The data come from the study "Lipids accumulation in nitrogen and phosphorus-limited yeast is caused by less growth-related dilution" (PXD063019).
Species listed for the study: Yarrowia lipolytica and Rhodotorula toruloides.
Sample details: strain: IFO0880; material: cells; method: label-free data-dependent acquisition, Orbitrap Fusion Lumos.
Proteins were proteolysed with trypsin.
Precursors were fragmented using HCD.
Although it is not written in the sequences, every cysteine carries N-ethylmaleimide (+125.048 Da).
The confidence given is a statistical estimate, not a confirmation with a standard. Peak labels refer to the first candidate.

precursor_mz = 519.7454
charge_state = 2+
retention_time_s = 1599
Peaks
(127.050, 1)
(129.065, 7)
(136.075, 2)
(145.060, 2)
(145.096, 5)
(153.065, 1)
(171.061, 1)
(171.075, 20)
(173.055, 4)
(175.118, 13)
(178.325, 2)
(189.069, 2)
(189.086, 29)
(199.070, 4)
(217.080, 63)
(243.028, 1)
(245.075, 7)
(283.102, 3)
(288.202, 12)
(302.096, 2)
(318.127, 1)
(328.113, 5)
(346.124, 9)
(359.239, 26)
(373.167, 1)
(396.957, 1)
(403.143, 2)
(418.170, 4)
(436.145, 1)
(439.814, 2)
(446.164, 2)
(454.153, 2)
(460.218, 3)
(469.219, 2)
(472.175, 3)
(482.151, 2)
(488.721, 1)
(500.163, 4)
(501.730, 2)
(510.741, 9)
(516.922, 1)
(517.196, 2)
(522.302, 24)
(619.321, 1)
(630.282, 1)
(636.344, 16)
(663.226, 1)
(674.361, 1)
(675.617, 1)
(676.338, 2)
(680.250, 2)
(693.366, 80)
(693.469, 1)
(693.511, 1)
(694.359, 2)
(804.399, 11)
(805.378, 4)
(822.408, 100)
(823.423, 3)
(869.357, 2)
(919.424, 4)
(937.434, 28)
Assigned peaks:
822.408	y7+
693.366	y6+
217.080	b2+
189.086	a2+
937.434	y8+
359.239	y3+
522.302	y4+
636.344	y5+
175.118	y1+
288.202	y2+
804.399	y7-H2O+
346.124	b3+
510.741	p-H2O++
245.075	DE internal
328.113	b3-H2O+
805.378	y7-NH3+
199.070	b2-H2O+
919.424	y8-H2O+
500.163	b5-NH3+
460.218	y8-H2O++
302.096	DEG internal
676.338	y6-NH3+
136.075	immonium Y
680.250	b6+
469.219	y8++
403.143	b4+
318.127	a3+
663.226	b6-NH3+
619.321	y5-NH3+
Peptide call: TDEGNYALR
Confidence in the match: 99%
Modifications: none; Elemental formula: C43H67N13O17; Explained intensity: 84%; Cleavages seen: 8 of 8; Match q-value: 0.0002; Residues whose order the peaks leave open: none